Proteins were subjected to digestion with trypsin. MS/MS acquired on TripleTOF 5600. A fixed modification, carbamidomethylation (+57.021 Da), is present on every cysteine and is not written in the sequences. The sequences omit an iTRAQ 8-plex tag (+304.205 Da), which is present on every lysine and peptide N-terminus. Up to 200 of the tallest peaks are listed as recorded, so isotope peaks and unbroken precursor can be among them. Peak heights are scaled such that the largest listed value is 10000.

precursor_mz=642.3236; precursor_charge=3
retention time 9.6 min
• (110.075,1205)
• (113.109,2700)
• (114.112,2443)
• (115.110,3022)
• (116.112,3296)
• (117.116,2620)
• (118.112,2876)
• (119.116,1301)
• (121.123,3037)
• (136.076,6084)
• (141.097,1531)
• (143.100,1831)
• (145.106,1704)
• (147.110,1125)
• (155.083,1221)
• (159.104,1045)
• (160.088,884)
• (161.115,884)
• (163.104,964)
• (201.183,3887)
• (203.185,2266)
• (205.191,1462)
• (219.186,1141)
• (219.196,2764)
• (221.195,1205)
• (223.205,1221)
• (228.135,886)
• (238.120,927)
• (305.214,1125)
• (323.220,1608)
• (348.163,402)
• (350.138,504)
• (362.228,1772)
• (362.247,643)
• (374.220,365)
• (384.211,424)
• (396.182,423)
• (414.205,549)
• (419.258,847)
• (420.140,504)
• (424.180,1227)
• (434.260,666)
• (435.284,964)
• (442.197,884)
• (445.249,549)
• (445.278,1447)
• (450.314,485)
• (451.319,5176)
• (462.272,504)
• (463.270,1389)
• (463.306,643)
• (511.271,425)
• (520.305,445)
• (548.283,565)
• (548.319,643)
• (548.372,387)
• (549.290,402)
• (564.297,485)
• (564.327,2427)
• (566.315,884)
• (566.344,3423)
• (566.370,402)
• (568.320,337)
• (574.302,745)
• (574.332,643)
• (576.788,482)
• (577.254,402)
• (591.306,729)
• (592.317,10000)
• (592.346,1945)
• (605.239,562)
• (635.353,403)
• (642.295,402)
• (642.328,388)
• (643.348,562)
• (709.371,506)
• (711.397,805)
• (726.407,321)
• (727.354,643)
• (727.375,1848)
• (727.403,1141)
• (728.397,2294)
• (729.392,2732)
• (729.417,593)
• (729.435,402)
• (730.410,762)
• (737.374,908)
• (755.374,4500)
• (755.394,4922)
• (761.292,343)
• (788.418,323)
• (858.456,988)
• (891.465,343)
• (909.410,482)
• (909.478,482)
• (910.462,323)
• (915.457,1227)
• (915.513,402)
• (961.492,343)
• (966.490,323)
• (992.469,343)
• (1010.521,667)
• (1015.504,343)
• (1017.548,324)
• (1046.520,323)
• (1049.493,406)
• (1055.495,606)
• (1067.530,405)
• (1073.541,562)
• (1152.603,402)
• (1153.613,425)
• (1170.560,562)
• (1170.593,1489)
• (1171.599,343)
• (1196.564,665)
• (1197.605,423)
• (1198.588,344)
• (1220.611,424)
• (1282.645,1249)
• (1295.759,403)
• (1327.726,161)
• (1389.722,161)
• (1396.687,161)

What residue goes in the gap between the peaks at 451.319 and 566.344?
Observed 115.025, residue mass 115.027, matched to aspartate (D).

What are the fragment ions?
451.319	y1+
566.344	y2+
729.417	y3+
858.456	y4+
915.457	y5+
1073.541	y7+
1170.593	y8+
362.228	b1+
592.317	b3+
755.394	b4+
909.478	b6+
1010.521	b7+
1067.530	b8+
1196.564	b9+
711.397	y3-H2O+
1152.603	y8-H2O+
576.788	y8-H2O++
445.278	b2-H2O+
574.302	b3-H2O+
737.374	b4-H2O+
891.465	b6-H2O+
435.284	a2+
564.327	a3+
642.328	p+++
136.076	immonium Y
305.214	whole tag
113.109	reporter ion
114.112	reporter ion
115.110	reporter ion
116.112	reporter ion
117.116	reporter ion
118.112	reporter ion
119.116	reporter ion
121.123	reporter ion
1153.613	y8-H2O+ isotope
1171.599	y8+ isotope

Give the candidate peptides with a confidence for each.
GTEYPGTGEYDK (near certain, 99%)

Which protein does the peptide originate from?
Peptide-methionine (R)-S-oxide reductase (Ahy_A03g011777, A0A445DRQ7), residues 99 to 110.

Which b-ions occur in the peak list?
b1, b3, b4, b6, b7, b8 and b9.

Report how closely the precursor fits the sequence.
Theoretical m/z 642.3298; mass error -9.6 ppm.

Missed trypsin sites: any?
Zero missed sites.